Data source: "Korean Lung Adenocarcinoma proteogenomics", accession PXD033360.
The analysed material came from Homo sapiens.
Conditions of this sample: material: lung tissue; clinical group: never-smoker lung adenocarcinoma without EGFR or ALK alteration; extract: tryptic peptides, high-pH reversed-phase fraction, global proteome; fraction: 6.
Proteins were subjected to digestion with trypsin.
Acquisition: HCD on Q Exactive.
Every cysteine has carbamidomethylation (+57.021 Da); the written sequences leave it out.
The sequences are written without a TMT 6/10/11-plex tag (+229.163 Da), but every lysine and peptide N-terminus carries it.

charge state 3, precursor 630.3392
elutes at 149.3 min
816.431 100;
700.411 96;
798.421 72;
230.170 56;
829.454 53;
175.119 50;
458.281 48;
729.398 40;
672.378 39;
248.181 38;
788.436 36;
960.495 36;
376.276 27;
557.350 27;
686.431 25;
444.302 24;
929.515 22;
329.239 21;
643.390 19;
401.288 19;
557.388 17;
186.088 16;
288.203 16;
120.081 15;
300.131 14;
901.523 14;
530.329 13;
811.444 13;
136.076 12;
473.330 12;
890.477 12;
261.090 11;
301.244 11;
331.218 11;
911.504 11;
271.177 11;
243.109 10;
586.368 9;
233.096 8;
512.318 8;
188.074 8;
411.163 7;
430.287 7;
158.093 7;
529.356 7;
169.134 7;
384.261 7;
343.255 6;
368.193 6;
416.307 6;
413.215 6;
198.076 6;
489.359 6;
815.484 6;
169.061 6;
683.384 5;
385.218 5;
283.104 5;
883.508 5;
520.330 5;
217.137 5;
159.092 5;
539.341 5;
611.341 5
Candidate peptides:
#1 VEVDGSIMEGGGQILR, very strong
Mods: only the fixed ones
Molecular formula: C77[13C]4H138N21[15N]O27S
Precursor mass error: +1.6 ppm
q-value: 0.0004
Protein match: RNA 3'-terminal phosphate cyclase (RTCA, O00442)
Protein positions: 6-21
Taxon: Homo sapiens
Measured neutral mass: 1887.996 Da
Fragment matches:
y1-NH3	158.093
y1	175.119
GQ internal	186.088
whole tag	230.170
ME-CO internal	233.096
GGQ internal	243.109
ME internal	261.090
y2-NH3	271.177
y2	288.203
GGGQ internal	300.131
a1	301.244
b1	329.239
y3-NH3	384.261
y3	401.288
a2	430.287
b2	458.281
y4-NH3	512.318
b3-H2O	539.341
b3	557.350
y5	586.368
y6	643.390
b4	672.378
y7-NH3	683.384
y7	700.411
b5	729.398
a6	788.436
b6-H2O	798.421
y8-H2O	811.444
b6	816.431
y8	829.454
a7	901.523
b7-H2O	911.504
b7	929.515
y9	960.495